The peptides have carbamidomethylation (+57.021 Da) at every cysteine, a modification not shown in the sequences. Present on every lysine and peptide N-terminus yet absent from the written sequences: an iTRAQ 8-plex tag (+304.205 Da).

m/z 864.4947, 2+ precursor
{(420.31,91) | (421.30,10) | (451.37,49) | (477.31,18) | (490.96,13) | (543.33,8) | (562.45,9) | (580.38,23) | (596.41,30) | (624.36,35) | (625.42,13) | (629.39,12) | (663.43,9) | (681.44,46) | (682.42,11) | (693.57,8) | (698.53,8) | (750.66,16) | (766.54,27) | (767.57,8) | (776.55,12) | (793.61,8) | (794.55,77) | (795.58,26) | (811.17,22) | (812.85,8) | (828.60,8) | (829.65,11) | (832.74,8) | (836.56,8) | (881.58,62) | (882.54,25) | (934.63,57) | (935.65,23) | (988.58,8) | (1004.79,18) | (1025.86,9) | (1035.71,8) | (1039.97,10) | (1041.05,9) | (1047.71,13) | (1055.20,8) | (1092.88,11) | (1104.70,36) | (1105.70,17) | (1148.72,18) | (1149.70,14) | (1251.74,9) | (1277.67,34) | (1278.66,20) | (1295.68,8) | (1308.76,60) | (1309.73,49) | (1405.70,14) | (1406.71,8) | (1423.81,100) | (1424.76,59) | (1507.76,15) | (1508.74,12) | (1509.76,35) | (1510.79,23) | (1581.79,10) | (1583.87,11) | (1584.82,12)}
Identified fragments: y1 +K at 451.37, y2 +E at 580.38, y3 +I at 693.57, y6 +SPG at 934.63, y7 +L at 1047.71, y8 +G at 1104.70, y9 +F at 1251.74, y10 +G at 1308.76, b1 +D at 420.31, b2 +G at 477.31, b3 +F at 624.36, b4 +G at 681.44, b5 +L at 794.55, b6 +S at 881.58, b8 +PG at 1035.71, b9 +I at 1148.72, b10 +E at 1277.67, y2-H2O at 562.45, b4-H2O at 663.43, b5-H2O at 776.55, a3 at 596.41, b1 isotope at 421.30, b3 isotope at 625.42, b4 isotope at 682.42, b5 isotope at 795.58, b6 isotope at 882.54, y6 isotope at 935.65, y8 isotope at 1105.70, b9 isotope at 1149.70, b10 isotope at 1278.66, y10 isotope at 1309.73
Assignment: DGFGLSPGIEK (secure)
PTMs: only the fixed ones; Molecular formula: C64[13C]14H126N18[15N]2O23; Theoretical neutral mass: 1726.9715 Da; Explained intensity: 63%; Cleavages seen: 9 of 10; Order not fixed by the main ion series: P7-G8

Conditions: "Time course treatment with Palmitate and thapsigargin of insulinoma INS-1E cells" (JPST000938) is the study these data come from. Material from Rattus rattus was analysed. The sample: material: INS-1E insulinoma cells; strain: INS-1E. The proteins had been digested by trypsin. The peptide ions were fragmented by CID; the mass spectrometer was LTQ Orbitrap Velos. Fragment tolerance: 0.5 m/z.